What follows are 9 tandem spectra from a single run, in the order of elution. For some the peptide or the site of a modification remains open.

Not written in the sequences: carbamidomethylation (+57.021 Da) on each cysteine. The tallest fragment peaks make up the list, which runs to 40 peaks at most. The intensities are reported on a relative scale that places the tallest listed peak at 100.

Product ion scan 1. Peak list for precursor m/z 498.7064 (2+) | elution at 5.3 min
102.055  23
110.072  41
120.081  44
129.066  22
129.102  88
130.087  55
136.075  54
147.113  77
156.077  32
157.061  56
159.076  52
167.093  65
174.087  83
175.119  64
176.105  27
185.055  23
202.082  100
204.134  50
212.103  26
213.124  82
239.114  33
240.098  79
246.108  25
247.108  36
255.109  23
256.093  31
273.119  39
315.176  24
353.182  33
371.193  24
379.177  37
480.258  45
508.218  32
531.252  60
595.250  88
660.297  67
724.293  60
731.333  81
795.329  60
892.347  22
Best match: NSAESEGM(ox)R, almost certain
Explained intensity: 46%
Interpreted peaks:
175.119 y1
379.177 y3
508.218 y4
595.250 y5
724.293 y6
795.329 y7
202.082 b2
273.119 b3
315.176 y3-CH4SO
531.252 y5-CH4SO
660.297 y6-CH4SO
731.333 y7-CH4SO
185.055 b2-NH3
255.109 b3-H2O
256.093 b3-NH3
174.087 a2
102.055 immonium E

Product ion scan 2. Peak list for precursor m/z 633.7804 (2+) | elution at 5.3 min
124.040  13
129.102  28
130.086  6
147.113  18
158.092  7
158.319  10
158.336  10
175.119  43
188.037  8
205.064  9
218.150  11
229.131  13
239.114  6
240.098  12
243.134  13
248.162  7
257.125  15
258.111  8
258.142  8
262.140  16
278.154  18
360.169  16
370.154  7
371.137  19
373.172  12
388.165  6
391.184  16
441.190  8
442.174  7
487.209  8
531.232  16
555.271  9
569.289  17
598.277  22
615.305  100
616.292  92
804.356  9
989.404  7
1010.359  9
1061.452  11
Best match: KKEEEDDDMK, highly likely
Explained intensity: 13%
Interpreted peaks:
147.113 y1
278.154 y2
1010.359 y8
989.404 b8
129.102 y1-H2O
130.086 y1-NH3

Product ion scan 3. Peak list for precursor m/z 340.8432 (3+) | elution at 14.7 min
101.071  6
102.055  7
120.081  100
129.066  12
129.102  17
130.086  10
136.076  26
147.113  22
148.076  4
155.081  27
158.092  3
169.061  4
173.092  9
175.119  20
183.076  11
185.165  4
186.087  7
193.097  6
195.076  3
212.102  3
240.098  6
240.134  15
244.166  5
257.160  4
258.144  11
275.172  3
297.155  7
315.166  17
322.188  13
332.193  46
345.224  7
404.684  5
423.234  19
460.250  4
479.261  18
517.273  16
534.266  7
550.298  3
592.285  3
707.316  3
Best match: LVTDECRK, highly likely
Explained intensity: 14%
Interpreted peaks:
147.113 y1
592.285 y4
707.316 y5
404.684 y6++
129.102 y1-H2O
130.086 y1-NH3
185.165 a2
102.055 immonium E

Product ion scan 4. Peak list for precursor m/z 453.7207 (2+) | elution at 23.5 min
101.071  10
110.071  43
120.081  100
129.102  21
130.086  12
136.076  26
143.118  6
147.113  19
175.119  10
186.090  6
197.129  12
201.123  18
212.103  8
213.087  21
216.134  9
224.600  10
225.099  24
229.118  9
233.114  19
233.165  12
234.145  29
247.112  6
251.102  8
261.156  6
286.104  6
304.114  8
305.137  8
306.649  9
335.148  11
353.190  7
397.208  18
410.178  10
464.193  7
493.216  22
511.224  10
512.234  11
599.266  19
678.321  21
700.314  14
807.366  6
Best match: VETLECR, highly likely
Explained intensity: 13%
Interpreted peaks:
175.119 y1
335.148 y2
464.193 y3
678.321 y5
807.366 y6
229.118 b2
201.123 a2
Another precursor seems to contribute: HSQGTFTSDYSK (3+, m/z 453.20): y1 147.113, b2 225.099, y2 234.145, y3 397.208, b4 410.178, b5 511.224, y4 512.234, y5 599.266, y6 700.314

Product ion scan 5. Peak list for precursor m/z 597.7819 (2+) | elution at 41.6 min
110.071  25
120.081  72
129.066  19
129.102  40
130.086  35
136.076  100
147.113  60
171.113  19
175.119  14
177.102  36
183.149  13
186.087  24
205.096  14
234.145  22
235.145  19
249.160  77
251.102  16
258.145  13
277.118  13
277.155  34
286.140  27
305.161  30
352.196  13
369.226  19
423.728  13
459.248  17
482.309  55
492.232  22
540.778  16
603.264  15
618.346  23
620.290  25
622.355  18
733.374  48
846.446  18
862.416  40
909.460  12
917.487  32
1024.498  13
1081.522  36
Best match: AGGFEIQEESK, highly likely
Explained intensity: 36%
Interpreted peaks:
147.113 y1
234.145 y2
492.232 y4
620.290 y5
733.374 y6
862.416 y7
129.066 b2
186.087 b3
129.102 y1-H2O
130.086 y1-NH3
603.264 y5-NH3
120.081 immonium F

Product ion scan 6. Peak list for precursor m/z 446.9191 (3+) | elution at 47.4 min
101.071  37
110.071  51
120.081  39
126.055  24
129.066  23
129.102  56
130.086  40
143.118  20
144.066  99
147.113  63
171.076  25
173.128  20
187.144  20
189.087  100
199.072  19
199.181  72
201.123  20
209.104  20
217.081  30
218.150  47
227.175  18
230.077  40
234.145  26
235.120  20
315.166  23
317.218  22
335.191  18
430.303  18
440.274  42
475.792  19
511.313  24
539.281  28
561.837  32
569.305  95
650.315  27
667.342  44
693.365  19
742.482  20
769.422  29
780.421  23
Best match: DTTAAHQALLVAK, almost certain
Explained intensity: 45%
Interpreted peaks:
147.113 y1
218.150 y2
317.218 y3
430.303 y4
742.482 y7
440.274 y8++
475.792 y9++
511.313 y10++
561.837 y11++
217.081 b2
129.102 y1-H2O
130.086 y1-NH3
201.123 y2-NH3
199.072 b2-H2O
189.087 a2
101.071 immonium Q
110.071 immonium H

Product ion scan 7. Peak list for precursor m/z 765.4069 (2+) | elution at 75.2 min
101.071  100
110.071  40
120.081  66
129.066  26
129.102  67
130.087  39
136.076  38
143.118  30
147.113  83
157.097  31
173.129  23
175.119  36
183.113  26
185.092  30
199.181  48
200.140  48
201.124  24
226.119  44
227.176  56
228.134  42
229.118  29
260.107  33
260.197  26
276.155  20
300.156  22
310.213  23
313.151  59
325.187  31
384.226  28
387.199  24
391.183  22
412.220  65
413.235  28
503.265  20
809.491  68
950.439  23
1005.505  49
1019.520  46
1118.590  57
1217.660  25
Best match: SPQVVCEAASAGLLK, highly likely
Explained intensity: 43%
Interpreted peaks:
147.113 y1
260.197 y2
1019.520 y10
1118.590 y11
1217.660 y12
185.092 b2
313.151 b3
412.220 b4
129.102 y1-H2O
130.087 y1-NH3
157.097 a2
384.226 a4
325.187 internal PQV
101.071 immonium Q

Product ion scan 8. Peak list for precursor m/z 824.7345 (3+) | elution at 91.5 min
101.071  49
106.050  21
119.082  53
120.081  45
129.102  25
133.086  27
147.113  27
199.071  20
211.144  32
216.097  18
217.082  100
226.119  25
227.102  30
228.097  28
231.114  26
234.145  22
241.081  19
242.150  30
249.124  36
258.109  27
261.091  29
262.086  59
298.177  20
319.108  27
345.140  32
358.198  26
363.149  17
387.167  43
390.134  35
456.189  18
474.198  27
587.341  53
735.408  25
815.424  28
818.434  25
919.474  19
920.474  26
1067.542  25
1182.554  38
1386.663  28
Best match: EFQSPLILDEDQAREPQLQES, about even
Interpreted peaks:
106.050 y1
363.149 y3
815.424 b7
217.082 y2-H2O
345.140 y3-H2O
387.167 b3-H2O
474.198 b4-H2O
249.124 a2
298.177 internal SPL
101.071 immonium Q
120.081 immonium F

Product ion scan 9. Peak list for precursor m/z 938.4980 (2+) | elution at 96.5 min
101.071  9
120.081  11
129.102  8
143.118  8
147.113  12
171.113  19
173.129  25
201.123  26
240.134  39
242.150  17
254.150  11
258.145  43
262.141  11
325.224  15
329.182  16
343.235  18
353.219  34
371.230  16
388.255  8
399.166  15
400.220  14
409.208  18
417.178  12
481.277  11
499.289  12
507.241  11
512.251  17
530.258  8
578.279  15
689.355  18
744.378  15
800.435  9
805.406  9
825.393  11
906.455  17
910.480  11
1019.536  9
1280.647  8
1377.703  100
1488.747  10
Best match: VASIQPGGFLTNIAGTSDK, almost certain
Explained intensity: 81%
Interpreted peaks:
147.113 y1
262.141 y2
507.241 y5
578.279 y6
805.406 y8
906.455 y9
1019.536 y10
1280.647 y13
1377.703 y14
689.355 y14++
171.113 b2
258.145 b3
371.230 b4
499.289 b5
129.102 y1-H2O
1488.747 y15-NH3
744.378 y15-H2O++
240.134 b3-H2O
353.219 b4-H2O
481.277 b5-H2O
143.118 a2
343.235 a4
173.129 internal SI-CO
201.123 internal SI
242.150 internal IQ
329.182 internal SIQ
400.220 internal ASIQ
101.071 immonium Q
120.081 immonium F

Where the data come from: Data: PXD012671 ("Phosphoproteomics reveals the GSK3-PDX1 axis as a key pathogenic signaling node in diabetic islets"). Species in the dataset: Homo sapiens and Mus musculus. The study maps proteome and phosphoproteome remodeling in pancreatic islets of obese diabetic mice versus controls and in human islets chronically exposed to high glucose, to identify signaling nodes such as GSK3-PDX1 that control insulin secretion. Only one human islet run is present here. The sample: material: pancreatic islets. For digestion, trypsin was used. Fragmentation by HCD; spectra measured on Q Exactive.